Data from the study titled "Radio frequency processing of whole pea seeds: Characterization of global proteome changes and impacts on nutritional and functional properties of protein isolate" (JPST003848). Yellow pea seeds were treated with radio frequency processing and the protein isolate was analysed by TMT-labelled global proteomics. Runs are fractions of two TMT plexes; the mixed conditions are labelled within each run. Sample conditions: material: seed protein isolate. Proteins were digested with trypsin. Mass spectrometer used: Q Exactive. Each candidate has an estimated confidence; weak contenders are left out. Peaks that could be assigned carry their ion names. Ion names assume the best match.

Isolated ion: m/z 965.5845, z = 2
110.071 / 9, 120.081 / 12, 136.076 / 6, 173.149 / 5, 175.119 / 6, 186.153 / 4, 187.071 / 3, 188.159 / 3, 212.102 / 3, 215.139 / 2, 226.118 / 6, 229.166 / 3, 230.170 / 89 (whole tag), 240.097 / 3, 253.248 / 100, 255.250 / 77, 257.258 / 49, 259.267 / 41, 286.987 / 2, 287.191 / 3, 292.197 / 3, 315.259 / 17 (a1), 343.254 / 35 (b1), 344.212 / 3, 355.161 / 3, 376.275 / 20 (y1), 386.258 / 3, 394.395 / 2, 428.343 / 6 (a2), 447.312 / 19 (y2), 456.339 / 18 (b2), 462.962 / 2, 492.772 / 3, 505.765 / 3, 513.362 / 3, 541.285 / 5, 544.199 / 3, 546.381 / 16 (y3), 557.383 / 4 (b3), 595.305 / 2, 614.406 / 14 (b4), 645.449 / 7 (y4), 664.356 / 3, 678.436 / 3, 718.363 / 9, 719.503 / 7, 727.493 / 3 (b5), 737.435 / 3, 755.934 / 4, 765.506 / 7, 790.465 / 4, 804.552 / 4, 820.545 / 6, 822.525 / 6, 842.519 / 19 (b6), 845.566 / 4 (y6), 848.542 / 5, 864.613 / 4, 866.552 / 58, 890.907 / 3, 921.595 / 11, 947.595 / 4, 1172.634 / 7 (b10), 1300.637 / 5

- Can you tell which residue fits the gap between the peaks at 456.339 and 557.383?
  Taking the difference yields 101.044, in agreement with threonine (T), residue mass 101.048.

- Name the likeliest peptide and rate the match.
  [TMT6plex]-LITGLDAGDSIVVAK[TMT6plex] (0.99)